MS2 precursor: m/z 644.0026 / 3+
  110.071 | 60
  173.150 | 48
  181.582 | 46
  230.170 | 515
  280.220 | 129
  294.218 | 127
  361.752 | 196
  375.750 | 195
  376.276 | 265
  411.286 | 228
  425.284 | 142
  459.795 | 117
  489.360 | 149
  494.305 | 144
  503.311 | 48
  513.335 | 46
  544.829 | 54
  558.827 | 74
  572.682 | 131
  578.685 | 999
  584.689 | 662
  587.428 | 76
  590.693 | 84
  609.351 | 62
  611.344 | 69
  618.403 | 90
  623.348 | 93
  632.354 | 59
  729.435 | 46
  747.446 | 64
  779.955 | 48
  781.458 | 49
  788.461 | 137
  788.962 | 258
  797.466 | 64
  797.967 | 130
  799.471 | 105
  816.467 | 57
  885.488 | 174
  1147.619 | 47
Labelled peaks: 230.170 -> intact tag, 294.218 -> b1²⁺, 375.750 -> b2²⁺, 376.276 -> y1, 425.284 -> b3²⁺, 459.795 -> b4-H3PO4²⁺, 489.360 -> y2, 587.428 -> b1, 611.344 -> precursor-H3PO4³⁺, 618.403 -> y3, 729.435 -> y4-H2O, 747.446 -> y4, 816.467 -> y5-H3PO4
What it could be:
1. [TMT6plex]-K[TMT6plex]YVS[Phospho]S[Phospho]EELK[TMT6plex], near certain
Modifications: a TMT 6/10/11-plex tag on the N-terminus, a TMT 6/10/11-plex tag on K1, phosphorylation on S4, phosphorylation on S5 and a TMT 6/10/11-plex tag on K9
Bonds covered: 7 of 8
Protein match: Protein DOP1 homolog PFC0245c (PFC0245c, O97239)
Protein positions: 3613-3621
Organism: Plasmodium falciparum
Order not shown by the fragments: none

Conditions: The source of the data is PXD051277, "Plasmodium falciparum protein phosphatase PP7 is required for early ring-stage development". Sampled organism(s): Plasmodium falciparum 3D7. Conditions of this sample: strain: 3D7 DiCre PP7-HA:loxP; material: schizonts (saponin-lysed parasite pellet); medium: RPMI 1640 with Albumax II in human erythrocytes; extract: SMOAC phosphopeptide enrichment, basic reversed-phase fractionation; tmt channels: vehicle (DMSO) vs rapamycin-induced PP7 disruption, 5 each; fraction: fraction 4. Proteolysis: trypsin. The spectra come from Orbitrap Eclipse, and fragmentation was by HCD.